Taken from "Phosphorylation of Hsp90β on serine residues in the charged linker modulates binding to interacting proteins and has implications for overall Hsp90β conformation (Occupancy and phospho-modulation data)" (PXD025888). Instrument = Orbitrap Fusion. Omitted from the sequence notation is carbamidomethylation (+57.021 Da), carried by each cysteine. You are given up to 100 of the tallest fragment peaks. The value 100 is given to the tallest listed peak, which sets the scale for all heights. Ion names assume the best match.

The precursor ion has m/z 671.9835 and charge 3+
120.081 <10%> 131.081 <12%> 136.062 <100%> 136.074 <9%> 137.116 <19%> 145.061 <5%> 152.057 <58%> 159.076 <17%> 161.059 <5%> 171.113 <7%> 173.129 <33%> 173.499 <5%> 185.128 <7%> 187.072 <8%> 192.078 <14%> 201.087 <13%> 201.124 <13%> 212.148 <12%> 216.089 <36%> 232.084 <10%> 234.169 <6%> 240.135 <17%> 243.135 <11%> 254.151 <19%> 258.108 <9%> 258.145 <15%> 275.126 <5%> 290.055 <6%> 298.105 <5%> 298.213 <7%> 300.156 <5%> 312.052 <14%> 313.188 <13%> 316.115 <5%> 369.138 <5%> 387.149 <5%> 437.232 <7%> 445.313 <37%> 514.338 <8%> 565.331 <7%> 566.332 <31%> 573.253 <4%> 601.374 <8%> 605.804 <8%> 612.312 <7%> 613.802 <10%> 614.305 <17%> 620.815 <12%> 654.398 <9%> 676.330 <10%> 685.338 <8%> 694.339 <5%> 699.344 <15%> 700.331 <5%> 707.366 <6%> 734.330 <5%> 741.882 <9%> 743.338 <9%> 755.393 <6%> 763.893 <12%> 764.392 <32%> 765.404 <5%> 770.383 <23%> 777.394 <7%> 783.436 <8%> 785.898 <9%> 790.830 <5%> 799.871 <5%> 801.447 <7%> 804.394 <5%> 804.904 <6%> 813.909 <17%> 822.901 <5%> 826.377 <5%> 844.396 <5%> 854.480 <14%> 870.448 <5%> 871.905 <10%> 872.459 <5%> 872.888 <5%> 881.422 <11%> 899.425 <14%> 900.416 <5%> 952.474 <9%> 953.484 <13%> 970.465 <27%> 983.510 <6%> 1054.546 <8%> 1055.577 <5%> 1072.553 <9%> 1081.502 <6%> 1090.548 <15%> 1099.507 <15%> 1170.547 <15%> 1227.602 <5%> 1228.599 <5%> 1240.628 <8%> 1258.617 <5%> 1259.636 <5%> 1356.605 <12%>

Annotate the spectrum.
212.148 y(2)+; 445.313 y(4)+; 612.312 y(5)+; 699.344 y(6)+; 770.383 y(7)+; 899.425 y(8)+; 970.465 y(9)+; 1099.507 y(10)+; 1170.547 y(11)+; 1356.605 y(13)+; 743.338 y(14)++; 799.871 y(15)++; 871.905 y(17)++; 159.076 b(2)+; 137.116 y(1)-H2O+; 514.338 y(5)-H3PO4+; 601.374 y(6)-H3PO4+; 801.447 y(8)-H3PO4+; 881.422 y(8)-H2O+; 1081.502 y(10)-H2O+; 1258.617 y(13)-H3PO4+; 694.339 y(14)-H3PO4++; 734.330 y(14)-H2O++; 822.901 y(17)-H3PO4++; 254.151 b(3)-H2O+; 131.081 a(2)+; 240.135 internal SLG-H2O; 258.108 internal GEA; 258.145 internal SLG; 298.105 internal EGE-H2O; 300.156 internal LEG; 316.115 internal EGE; 387.149 internal EGEA; 900.416 y(8)+ M+1; 1259.636 y(13)-H3PO4+ M+1

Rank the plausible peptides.
1) ASLGSLEGEAEAEASS[Phospho]PK[Label:13C(6)15N(2)]GK[Label:13C(6)15N(2)]	very strong, 98%

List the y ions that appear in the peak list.
y2, y4, y5, y6, y7, y8, y9, y10, y11, y13, y14, y15 and y17.

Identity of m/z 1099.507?
m/z 1099.507, ion y(10)+, the last 10 residues (EAEASSPKGK), charge 1+.

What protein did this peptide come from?
Neuroblast differentiation-associated protein AHNAK (AHNAK, Q09666), residues 5748 to 5767.